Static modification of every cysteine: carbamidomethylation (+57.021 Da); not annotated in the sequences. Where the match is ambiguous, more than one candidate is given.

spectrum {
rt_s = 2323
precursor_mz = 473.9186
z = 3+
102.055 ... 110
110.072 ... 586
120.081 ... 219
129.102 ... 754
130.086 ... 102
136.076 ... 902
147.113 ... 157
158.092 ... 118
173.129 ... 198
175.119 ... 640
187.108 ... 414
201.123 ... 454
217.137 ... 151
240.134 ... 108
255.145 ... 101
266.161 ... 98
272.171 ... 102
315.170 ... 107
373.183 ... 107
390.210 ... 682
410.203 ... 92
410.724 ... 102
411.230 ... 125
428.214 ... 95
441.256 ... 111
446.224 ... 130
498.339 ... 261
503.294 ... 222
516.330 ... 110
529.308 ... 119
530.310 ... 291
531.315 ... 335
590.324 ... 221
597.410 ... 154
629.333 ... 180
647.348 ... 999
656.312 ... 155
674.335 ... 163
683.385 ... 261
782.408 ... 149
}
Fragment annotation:
175.119: y1 +R
390.210: y3 +SQ
503.294: y4 +L
590.324: y5 +S
647.348: y6 +G
674.335: b6
158.092: y1-NH3
373.183: y3-NH3
629.333: y6-H2O
315.170: y6-H2O^2
201.123: a2
446.224: internal-KDTT
Peptide candidates:
1) DIKDTTVGSLSQR (secure, 99%)
Mods: none; Chemical formula: C58H102N18O23; Calculated mass: 1418.7365 Da; Error: -1.8 ppm; Cleavages seen: 6 of 12; Protein match: 26S proteasome non-ATPase regulatory subunit 7 (DPMN_169920, A0A9D4DWX2); Residues: 181-193; Species: Dreissena polymorpha; Observed mass: 1418.734 Da; Residues the ladder does not order: D1-T6, S11-Q12

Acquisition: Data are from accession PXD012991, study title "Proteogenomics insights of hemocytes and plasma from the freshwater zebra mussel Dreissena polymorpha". Sampled organism(s): Dreissena polymorpha. The peptides come from proteins digested with trypsin. Instrument | Q Exactive.